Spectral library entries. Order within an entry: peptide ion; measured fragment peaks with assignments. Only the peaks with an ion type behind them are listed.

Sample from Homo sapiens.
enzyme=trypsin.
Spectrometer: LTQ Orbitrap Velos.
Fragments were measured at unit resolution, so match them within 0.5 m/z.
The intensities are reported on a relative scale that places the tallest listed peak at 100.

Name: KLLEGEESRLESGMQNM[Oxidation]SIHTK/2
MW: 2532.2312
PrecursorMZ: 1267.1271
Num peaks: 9
1143.36 18 b20++
1162.32 30 y10
1163.21 16 y10 isotope
1194.14 53 b21++ or y21-H2O++
1203.24 79 y21++
1249.73 100 y11
1371.54 11 b12
1734.60 12 y15
1735.53 9 y15 isotope
P(correct): 95%